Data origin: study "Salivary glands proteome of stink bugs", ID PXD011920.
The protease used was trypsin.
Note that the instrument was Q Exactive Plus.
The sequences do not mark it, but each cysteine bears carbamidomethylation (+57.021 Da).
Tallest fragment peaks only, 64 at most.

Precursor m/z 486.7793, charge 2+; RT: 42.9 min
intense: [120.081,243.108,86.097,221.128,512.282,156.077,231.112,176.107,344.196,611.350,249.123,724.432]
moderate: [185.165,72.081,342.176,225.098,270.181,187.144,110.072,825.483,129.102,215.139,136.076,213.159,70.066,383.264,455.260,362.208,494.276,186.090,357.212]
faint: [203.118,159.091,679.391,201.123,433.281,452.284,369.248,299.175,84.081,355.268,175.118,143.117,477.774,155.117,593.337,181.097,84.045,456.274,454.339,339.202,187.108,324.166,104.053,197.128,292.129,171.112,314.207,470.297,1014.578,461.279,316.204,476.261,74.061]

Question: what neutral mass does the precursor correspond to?
The neutral mass is 971.544 Da, from (m/z − 1.00728) × 2.

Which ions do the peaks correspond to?
y1+ 156.077
y2+ 243.108
y3+ 342.176
y4+ 455.260
y5+ 512.282
y6+ 611.350
y7+ 724.432
y8+ 825.483
b2+ 249.123
b3+ 362.208
b4+ 461.279
y2-H2O+ 225.098
y3-H2O+ 324.166
y5-H2O+ 494.276
y6-H2O+ 593.337
b2-H2O+ 231.112
b3-H2O+ 344.196
a2+ 221.128
a4+ 433.281
p-H2O++ 477.774
int(GL-CO) 143.117
int(GL) 171.112
int(LV-CO) 185.165
int(VS) 187.108
int(TL-CO) 187.144
int(TL-H2O) 197.128
int(LV) 213.159
int(TL) 215.139
int(LVG) 270.181
int(TLV) 314.207
int(GLVS) 357.212
int(VGLV) 369.248
int(LVGL) 383.264
Imm-V 72.081
Imm-T 74.061
Imm-L/I 86.097
Imm-H 110.072
Imm-F 120.081

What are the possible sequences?
FTLVGLVSH 0.99

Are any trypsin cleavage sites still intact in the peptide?
None present.

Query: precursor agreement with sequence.
The deviation from the calculated m/z of 486.7793 is 0.0 ppm.

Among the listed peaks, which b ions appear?
b2, b3 and b4.

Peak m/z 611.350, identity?
m/z 611.350: y6+, the last 6 residues (VGLVSH), charge 1+.